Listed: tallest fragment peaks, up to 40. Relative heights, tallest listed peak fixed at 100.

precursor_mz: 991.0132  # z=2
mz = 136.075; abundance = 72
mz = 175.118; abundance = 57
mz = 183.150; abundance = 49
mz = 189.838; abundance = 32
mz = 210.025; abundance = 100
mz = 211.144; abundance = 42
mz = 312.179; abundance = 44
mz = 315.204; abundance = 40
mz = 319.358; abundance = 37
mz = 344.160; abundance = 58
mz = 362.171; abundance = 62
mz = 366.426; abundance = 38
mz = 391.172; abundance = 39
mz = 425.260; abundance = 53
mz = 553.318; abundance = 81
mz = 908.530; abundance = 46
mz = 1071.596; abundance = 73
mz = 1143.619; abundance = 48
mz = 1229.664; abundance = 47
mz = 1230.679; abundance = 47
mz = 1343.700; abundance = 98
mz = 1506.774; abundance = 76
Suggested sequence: IPTYYNSAYELIQLHR
Certainty: firm
Modifications: none
Elemental formula: C92H137N23O26
Theoretical neutral mass: 1980.0105 Da
Error: +0.7 ppm
Share of listed intensity explained: 69%
Cleavages seen: 10 of 15
Labelled peaks: 175.118: y1, 312.179: y2, 425.260: y3, 553.318: y4, 908.530: y7, 1071.596: y8, 1229.664: y10, 1343.700: y11, 1506.774: y12, 211.144: b2, 183.150: a2, 344.160: int. PTY-H2O, 362.171: int. PTY, 136.075: imm(Y)

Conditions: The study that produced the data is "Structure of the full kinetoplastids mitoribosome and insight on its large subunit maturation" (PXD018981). The study covers Leishmania tarentolae and Trypanosoma cruzi cruzi. The proteins had been digested by trypsin. MS instrument: Q Exactive.